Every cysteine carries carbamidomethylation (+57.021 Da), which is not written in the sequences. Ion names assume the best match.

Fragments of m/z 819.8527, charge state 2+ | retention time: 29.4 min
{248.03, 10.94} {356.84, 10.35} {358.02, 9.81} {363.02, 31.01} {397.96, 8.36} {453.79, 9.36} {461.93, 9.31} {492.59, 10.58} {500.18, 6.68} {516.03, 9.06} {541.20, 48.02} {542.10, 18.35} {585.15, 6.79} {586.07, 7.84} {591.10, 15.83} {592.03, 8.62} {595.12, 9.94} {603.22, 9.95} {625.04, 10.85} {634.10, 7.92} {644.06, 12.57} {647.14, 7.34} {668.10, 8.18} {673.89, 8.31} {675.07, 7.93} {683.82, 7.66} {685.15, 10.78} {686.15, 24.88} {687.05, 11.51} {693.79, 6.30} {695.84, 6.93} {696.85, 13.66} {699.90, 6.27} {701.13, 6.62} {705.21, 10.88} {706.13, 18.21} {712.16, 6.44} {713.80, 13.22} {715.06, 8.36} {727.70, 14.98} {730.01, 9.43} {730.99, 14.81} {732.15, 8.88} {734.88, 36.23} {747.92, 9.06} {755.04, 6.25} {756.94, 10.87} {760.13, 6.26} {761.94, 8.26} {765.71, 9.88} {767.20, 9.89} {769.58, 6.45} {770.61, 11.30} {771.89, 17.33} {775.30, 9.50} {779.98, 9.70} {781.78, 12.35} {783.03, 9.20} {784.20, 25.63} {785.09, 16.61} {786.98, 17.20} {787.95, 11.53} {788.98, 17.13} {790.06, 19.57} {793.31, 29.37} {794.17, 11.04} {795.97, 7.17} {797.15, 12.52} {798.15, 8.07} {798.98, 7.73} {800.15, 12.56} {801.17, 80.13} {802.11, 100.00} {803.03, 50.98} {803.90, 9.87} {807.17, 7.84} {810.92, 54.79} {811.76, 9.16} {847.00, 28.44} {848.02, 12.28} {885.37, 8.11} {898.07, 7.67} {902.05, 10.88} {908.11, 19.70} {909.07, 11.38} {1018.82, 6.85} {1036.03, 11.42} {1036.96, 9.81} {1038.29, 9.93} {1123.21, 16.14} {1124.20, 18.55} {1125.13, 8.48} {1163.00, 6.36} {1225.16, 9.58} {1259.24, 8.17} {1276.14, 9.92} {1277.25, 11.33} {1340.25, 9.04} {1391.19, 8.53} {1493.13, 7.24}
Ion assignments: 248.03 y2, 363.02 y3, 516.03 b5, 585.15 b6-H2O, 586.07 b6-NH3, 591.10 y5, 603.22 b6, 706.13 y6, 730.99 b7, 732.15 b7 iso1, 734.88 y13 2+, 793.31 y7, 794.17 y7 iso1, 810.92 p-H2O 2+, 908.11 y8, 909.07 y8 iso1, 1123.21 y10, 1259.24 b12-NH3, 1276.14 b12, 1391.19 b13
Rank 1: GIEDTSQDSDDIDTK
Certainty: 0.99
Other contenders: nothing close
Molecular formula: C64H103N17O33 | Calculated mass: 1637.6904 Da | Precursor mass error: +0.3 ppm | Share of listed intensity explained: 24% | Bond coverage: 9 of 14 | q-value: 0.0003 | Observed mass: 1637.691 Da | Order not shown by the fragments: G1-I2, E3-T5, D11-I12, T14-K15

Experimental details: Proteins were subjected to digestion with trypsin. The fragments were produced by CID. Low-resolution MS/MS; allow 0.5 m/z on fragment masses.